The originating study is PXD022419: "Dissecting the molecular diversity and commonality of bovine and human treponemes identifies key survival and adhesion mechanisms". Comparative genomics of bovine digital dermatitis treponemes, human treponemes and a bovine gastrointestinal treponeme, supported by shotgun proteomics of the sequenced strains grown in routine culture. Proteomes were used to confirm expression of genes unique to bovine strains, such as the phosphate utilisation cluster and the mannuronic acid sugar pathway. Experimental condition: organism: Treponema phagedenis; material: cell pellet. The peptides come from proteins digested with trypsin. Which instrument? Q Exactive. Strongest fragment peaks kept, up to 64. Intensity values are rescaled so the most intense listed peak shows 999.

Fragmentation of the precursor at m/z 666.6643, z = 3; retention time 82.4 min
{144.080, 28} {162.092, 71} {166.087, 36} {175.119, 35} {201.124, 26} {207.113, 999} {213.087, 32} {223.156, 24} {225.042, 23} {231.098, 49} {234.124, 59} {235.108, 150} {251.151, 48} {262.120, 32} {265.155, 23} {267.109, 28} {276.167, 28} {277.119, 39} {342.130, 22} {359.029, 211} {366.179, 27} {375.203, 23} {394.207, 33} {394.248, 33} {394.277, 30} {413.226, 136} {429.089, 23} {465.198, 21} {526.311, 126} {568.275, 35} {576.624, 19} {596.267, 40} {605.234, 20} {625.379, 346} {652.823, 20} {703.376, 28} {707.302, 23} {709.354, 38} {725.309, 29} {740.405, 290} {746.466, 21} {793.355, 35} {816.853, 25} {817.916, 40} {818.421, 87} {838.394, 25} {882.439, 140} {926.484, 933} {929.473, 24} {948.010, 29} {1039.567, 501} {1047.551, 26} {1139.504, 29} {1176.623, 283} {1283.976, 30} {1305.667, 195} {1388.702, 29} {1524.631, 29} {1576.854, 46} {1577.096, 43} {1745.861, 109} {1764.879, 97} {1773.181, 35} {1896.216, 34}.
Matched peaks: 175.119 y1 | 276.167 y2 | 413.226 y3 | 526.311 y4 | 625.379 y5 | 740.405 y6 | 926.484 y7 | 1039.567 y8 | 1176.623 y9 | 1305.667 y10 | 817.916 y13++ | 882.439 y14++ | 235.108 b2 | 465.198 b4 | 1745.861 y14-H2O | 213.087 ET-H2O internal | 223.156 HL-CO internal | 231.098 ET internal | 251.151 HL internal | 267.109 EH internal | 277.119 FE internal | 366.179 VEH internal
Best hit: SFETEVEHLWDVIHTR (confidence 0.99)
PTMs: none
Formula: C90H132N24O28
Monoisotopic mass: 1996.9643 Da
Precursor error: +3.4 ppm
Cleavages seen: 13 of 15
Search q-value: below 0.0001
Order taken from the database: S1-F2, E5-V6